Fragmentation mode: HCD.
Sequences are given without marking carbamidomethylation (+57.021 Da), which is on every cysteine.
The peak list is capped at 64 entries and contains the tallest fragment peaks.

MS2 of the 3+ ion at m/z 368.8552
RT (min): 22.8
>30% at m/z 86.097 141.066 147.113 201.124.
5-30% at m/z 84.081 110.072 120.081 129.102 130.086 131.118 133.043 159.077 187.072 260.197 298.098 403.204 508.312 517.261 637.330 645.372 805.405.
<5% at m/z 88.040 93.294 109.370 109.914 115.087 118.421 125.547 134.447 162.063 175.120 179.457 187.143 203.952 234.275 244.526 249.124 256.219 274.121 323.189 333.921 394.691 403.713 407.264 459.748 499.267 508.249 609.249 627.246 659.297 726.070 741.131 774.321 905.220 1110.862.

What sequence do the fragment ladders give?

The precursor at m/z 368.8552 with charge 3+ has a neutral mass of 1103.544 Da.

Here is the y series, read from the C-terminus and starting from water plus a proton (19.018):
y1 147.113: +128.095 = K
y2 260.197: +113.084 = L/I
y3 407.264: +147.067 = F
y4 508.312: +101.048 = T
y5 645.372: +137.060 = H
y6 805.405: +160.033 = C(+57.02)
From the final y ion to the full peptide (MH+): 299.15 = maybe L/I + W; order not shown

These singly charged ions give only part of the sequence: (299.15 Da)CHTFLK. Mass does not tell L from I, so L stands for either.

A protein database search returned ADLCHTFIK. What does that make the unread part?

Gap 299.15 -> ADL (299.148)
The peptide's calculated mass is 1103.543 Da.

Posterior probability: 0.99
Ions assigned: {"imm K-17": 84.081, "imm L/I": 86.097, "imm D": 88.040, "imm H": 110.072, "imm F": 120.081, "y1-18": 129.102, "y1-17": 130.086, "imm C(cam)": 133.043, "y1": 147.113, "a2": 159.077, "b2": 187.072, "internal TF": 249.124, "y2": 260.197, "internal LC": 274.121, "internal CH": 298.098, "y5^2": 323.189, "y6-17^2": 394.691, "y6^2": 403.204, "y3": 407.264, "y7^2": 459.748, "internal HTFI": 499.267, "y8-18^2": 508.249, "y4": 508.312, "y8^2": 517.261, "y5": 645.372, "y6": 805.405}